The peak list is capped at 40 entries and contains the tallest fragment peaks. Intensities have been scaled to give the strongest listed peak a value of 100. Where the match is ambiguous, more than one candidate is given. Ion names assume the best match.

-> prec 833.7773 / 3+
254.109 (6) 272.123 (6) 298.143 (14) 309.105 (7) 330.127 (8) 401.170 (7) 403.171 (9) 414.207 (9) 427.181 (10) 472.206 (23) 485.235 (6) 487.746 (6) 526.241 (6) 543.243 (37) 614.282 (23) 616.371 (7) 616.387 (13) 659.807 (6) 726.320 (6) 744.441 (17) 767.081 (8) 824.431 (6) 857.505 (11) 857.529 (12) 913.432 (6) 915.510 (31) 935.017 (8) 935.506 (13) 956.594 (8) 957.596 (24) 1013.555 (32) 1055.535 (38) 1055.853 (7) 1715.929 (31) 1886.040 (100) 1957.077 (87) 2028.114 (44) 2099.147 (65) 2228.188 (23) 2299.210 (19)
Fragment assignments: 1886.04 is y18, 1957.08 is y19, 2099.15 is y21, 2028.11 is y20, 543.24 is b6, 1715.93 is y16, 2228.19 is y22, 614.28 is b7, 472.21 is b5, 2299.21 is y23, 744.44 is y7, 616.39 is y5, 857.53 is y8, 767.08 is y23+++, 956.59 is y9, 935.02 is y18-NH3++, 330.13 is int EAE, 401.17 is b4, 272.12 is b3, 254.11 is b3-H2O
Suggested sequence: AEAEAAAGITDTTNQVVIGAPFKPK, 0.90
Elemental formula: C110H179N29O37
Monoisotopic mass: 2498.3017 Da
Explained intensity: 68%
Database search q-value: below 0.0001

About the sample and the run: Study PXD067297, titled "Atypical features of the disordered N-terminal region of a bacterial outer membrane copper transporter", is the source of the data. Origin (species): Caulobacter vibrioides NA1000. The sample: strain: NA1000; medium: PYE. Cleaved with trypsin. The mass spectrometer was timsTOF Pro.